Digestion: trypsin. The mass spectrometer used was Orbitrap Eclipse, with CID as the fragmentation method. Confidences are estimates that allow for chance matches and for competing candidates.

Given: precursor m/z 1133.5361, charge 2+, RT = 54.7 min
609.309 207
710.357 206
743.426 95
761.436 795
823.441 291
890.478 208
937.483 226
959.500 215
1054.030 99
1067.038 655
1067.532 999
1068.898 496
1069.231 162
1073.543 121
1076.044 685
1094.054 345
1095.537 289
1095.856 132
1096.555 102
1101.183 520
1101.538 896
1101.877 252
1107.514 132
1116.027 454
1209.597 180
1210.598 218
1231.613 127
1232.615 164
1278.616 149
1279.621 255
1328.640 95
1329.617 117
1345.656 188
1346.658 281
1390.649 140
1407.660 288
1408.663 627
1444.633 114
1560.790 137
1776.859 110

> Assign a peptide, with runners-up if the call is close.
* (tmt)-YSETINGTNS(ph)EPSNSK(tmt) (0.99)

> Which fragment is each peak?
609.31 -> b(3); 710.36 -> b(4); 743.43 -> y(5)-H2O; 761.44 -> y(5); 823.44 -> b(5); 890.48 -> y(6); 937.48 -> b(6); 959.50 -> y(7)-H3PO4; 1073.54 -> y(8)-H3PO4; 1209.60 -> b(9); 1210.60 -> b(9) M+1; 1231.61 -> y(10)-H3PO4; 1232.62 -> y(10)-H3PO4 M+1; 1278.62 -> b(10)-H3PO4; 1345.66 -> y(11)-H3PO4; 1346.66 -> y(11)-H3PO4 M+1; 1407.66 -> b(11)-H3PO4

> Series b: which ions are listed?
b3, b4, b5, b6 and b9.

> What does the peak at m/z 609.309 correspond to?
m/z 609.309 corresponds to b(3), i.e. the first 3 residues (YSE), charge 1+.

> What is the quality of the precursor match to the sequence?
Error in ppm: +0.4 (calculated m/z 1133.5357).